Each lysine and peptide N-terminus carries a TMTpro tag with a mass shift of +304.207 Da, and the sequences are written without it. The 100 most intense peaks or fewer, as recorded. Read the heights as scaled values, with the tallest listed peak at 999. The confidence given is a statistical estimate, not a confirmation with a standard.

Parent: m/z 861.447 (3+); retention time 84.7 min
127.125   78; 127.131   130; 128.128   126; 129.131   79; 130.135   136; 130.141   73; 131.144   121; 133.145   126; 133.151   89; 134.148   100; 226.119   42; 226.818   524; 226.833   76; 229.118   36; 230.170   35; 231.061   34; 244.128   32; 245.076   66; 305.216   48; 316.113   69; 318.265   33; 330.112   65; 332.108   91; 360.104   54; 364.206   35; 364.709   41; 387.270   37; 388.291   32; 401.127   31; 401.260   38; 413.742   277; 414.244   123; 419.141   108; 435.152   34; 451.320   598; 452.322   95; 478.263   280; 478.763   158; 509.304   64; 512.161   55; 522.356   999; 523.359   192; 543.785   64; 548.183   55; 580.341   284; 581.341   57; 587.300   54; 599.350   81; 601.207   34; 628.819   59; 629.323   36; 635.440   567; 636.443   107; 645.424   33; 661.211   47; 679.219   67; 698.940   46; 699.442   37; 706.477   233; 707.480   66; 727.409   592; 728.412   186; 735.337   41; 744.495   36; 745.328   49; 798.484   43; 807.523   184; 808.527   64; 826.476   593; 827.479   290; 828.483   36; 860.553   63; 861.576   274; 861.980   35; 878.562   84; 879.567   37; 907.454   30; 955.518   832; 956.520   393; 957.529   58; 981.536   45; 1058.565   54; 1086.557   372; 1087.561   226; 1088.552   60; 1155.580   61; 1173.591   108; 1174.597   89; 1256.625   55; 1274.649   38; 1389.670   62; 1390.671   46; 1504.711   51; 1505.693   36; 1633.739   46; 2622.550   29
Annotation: y1 +K (451.320), y2 +A (522.356), y3 +I (635.440), y4 +A (706.477), y5 +T (807.523), y6 +A (878.562), b2 +GF (509.304), b3 +A (580.341), b4 +F (727.409), b5 +V (826.476), b6 +E (955.518), b7 +M (1086.557), b8 +S (1173.591), b9 +T (1274.649), b10 +D (1389.670), b12 +DE (1633.739), b8-H2O (1155.580), b9-H2O (1256.625), a5 (798.484), a7 (1058.565), AAT-H2O internal (226.119), VE internal (229.118), DD internal (231.061), AAT internal (244.128), DE internal (245.076), DEA internal (316.113), TDD internal (332.108), DDE internal (360.104), STDD internal (419.141), MSTD internal (435.152), tag ion (305.216), reporter (127.125), reporter (127.131), reporter (128.128), reporter (129.131), reporter (130.135), reporter (130.141), reporter (131.144), reporter (133.145), reporter (133.151), reporter (134.148), y1 M+1 (452.322), y2 M+1 (523.359), b3 M+1 (581.341), y3 M+1 (636.443), y4 M+1 (707.480), b4 M+1 (728.412), y5 M+1 (808.527), b5 M+1 (827.479), b5 M+2 (828.483), y6 M+1 (879.567), b6 M+1 (956.520), b6 M+2 (957.529), b7 M+1 (1087.561), b8 M+1 (1174.597), b10 M+1 (1390.671)
Interpretation: GFAFVEMSTDDEAATAIAK
How sure: high
Could also be: nothing close
PTMs: only the fixed ones
Monoisotopic mass: 2581.3231 Da
Explained intensity: 75%
Bonds covered: 16 of 18
Order not shown by the fragments: G1-F2, D11-E12

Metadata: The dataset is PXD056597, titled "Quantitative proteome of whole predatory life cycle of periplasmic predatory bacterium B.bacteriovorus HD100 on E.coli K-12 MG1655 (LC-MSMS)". Organism: Bdellovibrio bacteriovorus HD100. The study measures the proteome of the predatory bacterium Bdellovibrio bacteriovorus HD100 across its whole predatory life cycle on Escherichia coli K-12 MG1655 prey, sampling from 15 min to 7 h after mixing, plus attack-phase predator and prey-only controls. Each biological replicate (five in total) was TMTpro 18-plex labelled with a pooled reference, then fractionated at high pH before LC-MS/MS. Conditions of this sample: strain: HD100 and K-12 MG1655; material: cell pellet; genotype: wild type; medium: Ca/HEPES buffer. Enzymatic digestion was performed using trypsin. The instrument was Orbitrap Fusion Lumos.